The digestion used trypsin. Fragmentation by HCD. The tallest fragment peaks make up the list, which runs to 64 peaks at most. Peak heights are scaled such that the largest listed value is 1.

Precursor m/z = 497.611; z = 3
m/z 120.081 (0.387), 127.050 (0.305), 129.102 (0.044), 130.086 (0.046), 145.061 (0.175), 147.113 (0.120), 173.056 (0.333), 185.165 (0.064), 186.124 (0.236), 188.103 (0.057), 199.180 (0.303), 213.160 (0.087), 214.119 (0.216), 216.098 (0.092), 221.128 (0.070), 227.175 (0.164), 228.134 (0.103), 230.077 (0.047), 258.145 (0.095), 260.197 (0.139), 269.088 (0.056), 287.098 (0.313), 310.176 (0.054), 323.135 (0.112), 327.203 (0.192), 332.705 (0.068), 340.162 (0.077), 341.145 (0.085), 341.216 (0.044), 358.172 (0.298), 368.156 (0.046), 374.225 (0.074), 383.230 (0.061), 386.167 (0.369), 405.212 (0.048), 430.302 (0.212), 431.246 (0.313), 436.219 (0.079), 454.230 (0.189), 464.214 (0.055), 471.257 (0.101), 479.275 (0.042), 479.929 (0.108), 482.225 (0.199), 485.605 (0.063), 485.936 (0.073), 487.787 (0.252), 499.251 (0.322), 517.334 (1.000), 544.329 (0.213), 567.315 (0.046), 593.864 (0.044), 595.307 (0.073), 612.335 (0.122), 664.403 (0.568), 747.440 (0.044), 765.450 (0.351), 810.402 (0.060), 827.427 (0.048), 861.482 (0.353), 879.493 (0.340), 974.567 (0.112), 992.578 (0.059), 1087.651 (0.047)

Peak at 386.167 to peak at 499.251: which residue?
A difference of 113.084 is observed; it matches leucine or isoleucine (L/I), residue mass 113.084.

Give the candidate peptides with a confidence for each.
GDNVLINTFSGLLK (confidence 99%)

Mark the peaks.
517.334  y5+
664.403  y6+
120.081  F immonium
386.167  b4+
861.482  y8-H2O+
765.450  y7+
879.493  y8+
173.056  b2+
499.251  b5+
431.246  y8-H2O++
287.098  b3+
199.180  int(LI-CO)
358.172  a4+
487.787  y9-H2O++
186.124  int(NV-CO)
214.119  int(NV)
544.329  y10-H2O++
430.302  y4+
482.225  b5-NH3+
327.203  int(NVL)
145.061  a2+
227.175  int(LI)
260.197  y2+
612.335  b6+
147.113  y1+
974.567  y9-H2O+
228.134  int(IN)
471.257  a5+
258.145  int(SGL)
216.098  int(NT)
213.160  int(VL)
374.225  y7-H2O++
595.307  b6-NH3+
332.705  y6++
185.165  int(VL-CO)
383.230  y7++
810.402  b8-NH3+
992.578  y9+
188.103  int(NT-CO)
269.088  b3-H2O+
405.212  int(FSGL)
827.427  b8+
230.077  int(DN)
1087.651  y10-H2O+
368.156  b4-H2O+
130.086  y1-NH3+
593.864  y11-H2O++
747.440  y7-H2O+
129.102  y1-H2O+
341.216  int(LIN)

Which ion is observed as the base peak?
The signal at m/z 517.334 corresponds to y5+, namely the last 5 residues (SGLLK), charge 1+.

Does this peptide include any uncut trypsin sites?
Missed sites: 0.